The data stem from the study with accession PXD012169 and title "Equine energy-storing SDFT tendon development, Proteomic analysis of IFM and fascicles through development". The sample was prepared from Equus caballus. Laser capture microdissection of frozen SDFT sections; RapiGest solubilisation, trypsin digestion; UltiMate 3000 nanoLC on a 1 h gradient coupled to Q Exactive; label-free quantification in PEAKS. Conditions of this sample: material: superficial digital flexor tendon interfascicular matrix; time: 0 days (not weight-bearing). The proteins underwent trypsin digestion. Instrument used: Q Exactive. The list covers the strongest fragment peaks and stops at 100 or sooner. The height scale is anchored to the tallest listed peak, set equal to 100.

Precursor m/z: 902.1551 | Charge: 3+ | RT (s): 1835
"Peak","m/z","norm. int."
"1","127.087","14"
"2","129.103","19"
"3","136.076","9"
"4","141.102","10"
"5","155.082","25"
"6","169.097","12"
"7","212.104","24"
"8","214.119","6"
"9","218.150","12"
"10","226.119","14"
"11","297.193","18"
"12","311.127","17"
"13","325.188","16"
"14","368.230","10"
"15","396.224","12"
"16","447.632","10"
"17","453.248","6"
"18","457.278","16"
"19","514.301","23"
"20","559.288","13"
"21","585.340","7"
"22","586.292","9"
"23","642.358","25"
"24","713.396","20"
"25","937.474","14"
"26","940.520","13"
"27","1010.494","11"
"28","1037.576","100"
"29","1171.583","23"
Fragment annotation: 218.150 y2 +AK, 457.278 y5 +PAA, 514.301 y6 +G, 585.340 y7 +A, 642.358 y8 +G, 713.396 y9 +A, 940.520 y12 +GGL, 1037.576 y13 +P, 559.288 b6, 1171.583 b14, 129.103 y1-H2O, 127.087 int PG-CO, 141.102 int AP-CO, 155.082 int PG, 169.097 int AP, 212.104 int PGG, 214.119 int GVG, 226.119 int PAG, 325.188 int PAGV, 396.224 int PGGLA, 453.248 int PAGVGA, 136.076 immonium Y
Putative peptide: YAPAGVGALGDAGALAGVGVPGGLAGAGPAAAK, 90%
PTMs: none; Molecular formula: C120H194N34O37; Mass error: +3.3 ppm; Share of listed intensity explained: 83%; Backbone bonds with an ion: 10 of 32; From protein: Elastin (ELN, A0A5F5PZQ7); Protein positions: 553-585; Organism: Equus caballus; Measured neutral mass: 2703.443 Da; Residues the ladder does not order: Y1-V6, G7-A14, L15-V20, G22-L24, P29-A31, A32-K33